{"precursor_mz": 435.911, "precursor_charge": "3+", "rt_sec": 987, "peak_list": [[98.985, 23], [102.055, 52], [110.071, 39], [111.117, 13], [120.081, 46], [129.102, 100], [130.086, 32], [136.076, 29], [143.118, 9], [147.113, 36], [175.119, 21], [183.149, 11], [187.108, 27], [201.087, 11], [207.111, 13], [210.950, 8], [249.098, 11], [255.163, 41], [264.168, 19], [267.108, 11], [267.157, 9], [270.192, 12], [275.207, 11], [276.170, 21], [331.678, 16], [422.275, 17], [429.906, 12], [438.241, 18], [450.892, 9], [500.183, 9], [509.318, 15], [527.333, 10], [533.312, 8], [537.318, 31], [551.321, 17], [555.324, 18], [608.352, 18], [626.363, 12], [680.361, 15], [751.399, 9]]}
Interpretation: ELRGVAEEFKK (99%)
Formula: C58H96N16O18
Matched intensity: 61%
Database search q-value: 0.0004
Protein: Alanine--tRNA ligase (alaS, Q9A5C1)
Observed mass: 1304.711 Da
Order not fixed by the main ion series: E1-V5
Peak identities:
102.06  a1
120.08  imm F
129.10  y1-H2O
130.09  y1-NH3
147.11  y1
201.09  int AE
267.16  y4-H2O^2+
270.19  int LR
275.21  y2
276.17  int FK
331.68  y5-H2O^2+
422.28  y3
429.91  parent-H2O^3+
527.33  a5
533.31  y4-H2O
537.32  b5-H2O
551.32  y4
555.32  b5
608.35  b6-H2O
626.36  b6
680.36  y5
751.40  y6

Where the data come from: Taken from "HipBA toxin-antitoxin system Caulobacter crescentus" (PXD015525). Sample from Caulobacter vibrioides NA1000. Experimental condition: strain: NA1000; material: cells; genotype: wild type; time: exponential phase; medium: PYE; extract: SCX fraction, IMAC phosphopeptide enrichment. The protease here was trypsin. Fragmentation: HCD; instrument: Q Exactive.